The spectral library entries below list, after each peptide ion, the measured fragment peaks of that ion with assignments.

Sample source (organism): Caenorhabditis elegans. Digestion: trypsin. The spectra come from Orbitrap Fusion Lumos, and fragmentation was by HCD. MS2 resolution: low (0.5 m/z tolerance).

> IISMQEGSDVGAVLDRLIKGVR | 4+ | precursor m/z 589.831
210.2 5
219.1 8
227.1 12 b2
240.9 6
258.1 10
268.0 5
296.2 5 b3-H2O
314.3 11 b3
347.2 11
360.0 5
361.0 6
438.3 5
445.4 6
448.0 5
459.1 5
466.2 6
470.2 5
501.3 5
514.6 5
528.1 6
535.6 24
543.8 12
549.8 10
552.5 9 y16 3+
559.7 7
562.5 7
563.7 5
572.2 9 y5
573.1 8
582.6 7
584.9 16 y10 2+
585.6 7
595.1 9 b12 2+
620.5 26 y11 2+
626.5 16
632.3 99 y18-H2O 3+
638.2 15 y18 3+
646.3 9
647.2 7
649.2 100 y12 2+
652.8 7
654.7 7
661.7 9
664.7 5
671.5 7
675.2 11
677.9 5
679.4 11
681.7 6
685.1 16
698.2 11
698.9 12 y13 2+
700.3 7
704.2 5
705.0 9
707.4 8
709.3 7
710.6 8
713.0 6
716.4 11
722.8 5
725.7 6
730.9 10
733.9 5
740.5 11
741.4 5
746.5 5
749.0 7
750.1 11
751.1 8
754.6 5
755.9 8 y14 2+
756.5 7
759.0 11
772.1 8
784.2 6
799.5 14 y15 2+
800.5 8
807.2 10
812.3 5
818.9 9
828.1 96 y16 2+
829.0 8
833.2 5
839.5 13
862.0 6
862.6 7
874.3 6
883.7 8
892.8 59 y17 2+ or b17 2+
893.7 6
895.8 6
939.3 6
945.8 7
947.6 11 y18-H2O 2+
948.4 19
949.2 5
956.7 28 y18 2+ or y8
1022.2 5
1117.5 5 b11
P(correct): 99%

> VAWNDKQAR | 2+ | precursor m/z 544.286
201.2 5
230.2 6
258.2 10
260.0 5
271.3 4
284.3 4
312.2 5
328.9 5
339.8 9
366.3 10 y6 2+
374.1 10 y3
406.4 6
407.5 5
416.3 7
418.4 5
421.2 5
429.3 8
442.6 9
448.0 7
450.8 35
458.0 6
459.3 100 y7 2+
460.1 4
465.3 5
466.7 6
469.4 5
470.9 5
477.6 8
484.6 5
486.1 18
495.0 99 y8 2+
501.4 17
502.4 18 y4
503.6 7
507.7 6
511.3 8
514.6 12
516.4 8
518.1 5
521.3 5
522.2 5
523.1 13
524.9 5
525.9 9
526.8 12
529.2 11
530.3 5
530.9 5
532.2 6
534.2 13
535.6 17 precursor-H2O 2+
538.6 16
540.0 14
546.5 5
548.8 6
554.0 5
563.8 10
569.5 5
573.1 4
585.0 6
594.0 5
595.0 7
604.8 4
610.3 10
613.1 11
614.8 6
617.3 18 y5
618.3 5 y5 iso1
621.5 6
623.9 5
629.2 7
632.9 5
634.1 12
638.4 4
642.1 7
642.9 7
644.0 4
651.3 7
656.1 5
665.5 8
668.1 9
677.2 6
678.3 6
687.0 5
690.6 4
695.4 7
702.5 4
714.5 17 b6
731.4 50 y6
732.5 5 y6 iso1
741.5 6
742.6 12
743.8 7
751.3 5
771.2 5
777.7 6
917.5 40 y7
971.3 6
988.3 6
989.2 4
P(correct): 99%